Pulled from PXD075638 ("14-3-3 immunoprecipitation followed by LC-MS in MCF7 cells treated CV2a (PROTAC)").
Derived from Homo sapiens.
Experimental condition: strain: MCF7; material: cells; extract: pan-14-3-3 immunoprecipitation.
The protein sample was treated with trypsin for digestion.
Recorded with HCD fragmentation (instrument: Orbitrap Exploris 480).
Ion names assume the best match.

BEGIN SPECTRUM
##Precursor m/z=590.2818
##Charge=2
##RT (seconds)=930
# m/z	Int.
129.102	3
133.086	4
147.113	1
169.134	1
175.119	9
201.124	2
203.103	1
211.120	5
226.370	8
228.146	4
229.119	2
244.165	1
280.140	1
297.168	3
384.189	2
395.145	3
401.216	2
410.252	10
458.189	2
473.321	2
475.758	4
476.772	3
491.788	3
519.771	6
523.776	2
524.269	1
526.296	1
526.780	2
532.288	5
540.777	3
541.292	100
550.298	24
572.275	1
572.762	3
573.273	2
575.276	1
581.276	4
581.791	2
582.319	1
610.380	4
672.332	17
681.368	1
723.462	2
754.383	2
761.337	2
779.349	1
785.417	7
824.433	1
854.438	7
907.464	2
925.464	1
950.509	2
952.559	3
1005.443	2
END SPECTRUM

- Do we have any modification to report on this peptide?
  Yes, it bears phosphorylation on S3.

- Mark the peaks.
  y1 +R (175.119) | y3 +PE (401.216) | y5 +SS (575.276) | y6 +P (672.332) | y7 +L (785.417) | b2 +AR (228.146) | b3 +S(ph) (395.145) | b7 (779.349) | b9 +PE (1005.443) | y3-NH3 (384.189) | y8-H3PO4 (854.438) | b2-NH3 (211.120) | b3-H3PO4 (297.168) | b4-H3PO4 (410.252) | b7-H3PO4 (681.368) | b7-H2O (761.337) | b9-H3PO4 (907.464) | p-H3PO4++ (541.292) | p-H2O++ (581.276)

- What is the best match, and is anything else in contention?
  ARS(ph)LPSSPER (confident)

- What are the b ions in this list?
  b2, b3, b7 and b9.